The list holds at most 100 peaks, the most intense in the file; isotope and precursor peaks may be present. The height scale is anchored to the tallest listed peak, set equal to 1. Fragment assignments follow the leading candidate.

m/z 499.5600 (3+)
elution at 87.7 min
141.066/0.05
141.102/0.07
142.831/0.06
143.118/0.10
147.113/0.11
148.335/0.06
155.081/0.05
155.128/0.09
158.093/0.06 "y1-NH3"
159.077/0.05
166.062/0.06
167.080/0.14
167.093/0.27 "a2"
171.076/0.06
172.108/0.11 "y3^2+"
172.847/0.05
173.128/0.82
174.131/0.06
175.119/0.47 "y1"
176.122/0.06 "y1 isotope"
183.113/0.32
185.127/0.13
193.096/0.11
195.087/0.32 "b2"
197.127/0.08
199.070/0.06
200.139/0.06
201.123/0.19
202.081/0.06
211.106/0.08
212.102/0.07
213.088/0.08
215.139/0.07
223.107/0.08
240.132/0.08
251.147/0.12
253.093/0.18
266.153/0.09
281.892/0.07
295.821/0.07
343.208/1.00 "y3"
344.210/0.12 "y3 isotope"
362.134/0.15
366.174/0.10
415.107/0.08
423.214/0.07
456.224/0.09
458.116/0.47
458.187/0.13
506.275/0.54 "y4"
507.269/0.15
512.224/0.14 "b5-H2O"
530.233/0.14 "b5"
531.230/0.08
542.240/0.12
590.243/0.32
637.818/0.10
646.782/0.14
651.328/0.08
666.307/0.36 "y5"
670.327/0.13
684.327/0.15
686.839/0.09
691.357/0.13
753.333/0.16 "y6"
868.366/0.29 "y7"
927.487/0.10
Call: GHTSFVN[Deamidated]SC[Carbamidomethyl]YPAR
Reliability: very high, 98%
Molecular formula: C64H93N19O21S | Precursor mass error: +4.5 ppm | Explained intensity: 38% | Cleavages seen: 8 of 12 | Source protein: U5 small nuclear ribonucleoprotein 40 kDa protein (SNRNP40, Q96DI7) | Precursor neutral mass: 1495.658 Da | Residues whose order the peaks leave open: G1-H2, T3-F5, P11-A12

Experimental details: This sample is of Homo sapiens origin. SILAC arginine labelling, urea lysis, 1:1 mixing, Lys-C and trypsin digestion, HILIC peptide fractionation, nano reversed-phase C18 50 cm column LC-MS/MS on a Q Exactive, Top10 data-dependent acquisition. Conditions of this sample: strain: U2OS; material: whole cell lysate; method: SILAC (light vs heavy arginine), Q Exactive Top10 DDA. The peptides come from proteins digested with trypsin. Fragmentation was carried out by HCD.